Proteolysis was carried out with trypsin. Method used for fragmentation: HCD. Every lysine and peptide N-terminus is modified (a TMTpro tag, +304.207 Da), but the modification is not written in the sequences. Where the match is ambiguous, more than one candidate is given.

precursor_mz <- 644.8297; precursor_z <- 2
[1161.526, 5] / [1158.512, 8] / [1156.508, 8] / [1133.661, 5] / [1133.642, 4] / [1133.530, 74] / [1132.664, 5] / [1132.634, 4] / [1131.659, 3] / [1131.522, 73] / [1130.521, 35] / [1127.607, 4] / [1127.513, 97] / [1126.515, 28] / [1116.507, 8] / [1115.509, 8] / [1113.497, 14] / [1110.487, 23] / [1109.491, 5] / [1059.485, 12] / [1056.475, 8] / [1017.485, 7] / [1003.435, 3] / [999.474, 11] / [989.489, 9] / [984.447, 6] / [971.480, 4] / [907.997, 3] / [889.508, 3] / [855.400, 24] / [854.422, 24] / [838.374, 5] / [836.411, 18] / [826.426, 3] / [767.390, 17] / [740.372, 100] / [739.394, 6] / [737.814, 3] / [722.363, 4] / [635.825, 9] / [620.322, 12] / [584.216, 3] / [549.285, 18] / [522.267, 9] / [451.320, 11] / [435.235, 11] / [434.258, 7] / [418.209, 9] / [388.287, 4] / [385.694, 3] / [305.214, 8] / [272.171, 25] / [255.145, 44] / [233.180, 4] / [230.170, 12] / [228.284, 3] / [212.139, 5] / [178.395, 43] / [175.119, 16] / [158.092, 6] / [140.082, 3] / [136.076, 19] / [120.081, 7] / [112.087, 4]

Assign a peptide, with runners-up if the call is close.
EDAFSYPR
Reliability: firm
Next best: nothing close

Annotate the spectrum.
| m/z | ion |
|---|---|
| 112.087 | immonium R-17 |
| 120.081 | immonium F |
| 136.076 | immonium Y |
| 158.092 | y1-17 |
| 175.119 | y1 |
| 255.145 | y2-17 |
| 272.171 | y2 |
| 305.214 | whole tag |
| 418.209 | y3-17 |
| 434.258 | b1 |
| 435.235 | y3 |
| 522.267 | y4 |
| 549.285 | b2 |
| 620.322 | b3 |
| 635.825 | prec-18^2 |
| 722.363 | y6-18 |
| 739.394 | a4 |
| 740.372 | y6 |
| 767.390 | b4 |
| 826.426 | a5 |
| 836.411 | b5-18 |
| 838.374 | y7-17 |
| 854.422 | b5 |
| 855.400 | y7 |
| 989.489 | a6 |
| 999.474 | b6-18 |
| 1017.485 | b6 |

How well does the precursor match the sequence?
Calc. m/z 644.8283, error +2.2 ppm.

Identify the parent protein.
26S proteasome regulatory subunit RPN2 (RPN2, P32565), residues 779 to 786.

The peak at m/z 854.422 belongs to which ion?
Ion: b5. m/z: 854.422. Corresponds to the first 5 residues (EDAFS), charge 1+.